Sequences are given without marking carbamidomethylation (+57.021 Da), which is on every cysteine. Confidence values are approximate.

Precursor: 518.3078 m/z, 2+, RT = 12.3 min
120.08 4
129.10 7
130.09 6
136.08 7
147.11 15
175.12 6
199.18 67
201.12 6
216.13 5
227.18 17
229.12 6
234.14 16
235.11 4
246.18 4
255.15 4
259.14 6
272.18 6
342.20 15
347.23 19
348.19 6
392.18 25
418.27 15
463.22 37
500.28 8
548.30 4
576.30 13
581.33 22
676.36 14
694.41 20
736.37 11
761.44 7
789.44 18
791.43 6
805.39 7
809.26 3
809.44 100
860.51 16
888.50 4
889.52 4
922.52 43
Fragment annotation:
m/z 129.10: y1-H2O+
m/z 130.09: y1-NH3+
m/z 136.08: Imm-Y
m/z 147.11: y1+
m/z 199.18: a2+
m/z 201.12: y4-NH3++
m/z 216.13: y2-H2O+
m/z 227.18: b2+
m/z 229.12: internal-LD
m/z 234.14: y2+
m/z 235.11: internal-YA
m/z 342.20: b3+
m/z 347.23: y3+
m/z 348.19: internal-LYA
m/z 392.18: internal-DLY
m/z 418.27: y4+
m/z 463.22: internal-DLYA
m/z 581.33: y5+
m/z 694.41: y6+
m/z 791.43: y7-H2O+
m/z 809.44: y7+
m/z 922.52: y8+
Proposed sequence: ILDLYALSK
Estimated probability: 0.99
Other possibilities: n/a
Modifications: none
Monoisotopic mass: 1034.6012 Da
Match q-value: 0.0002
Neutral mass: 1034.601 Da
Residues whose order the peaks leave open: none

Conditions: The digesting enzyme was trypsin. The mass spectrometer was Orbitrap Fusion Lumos.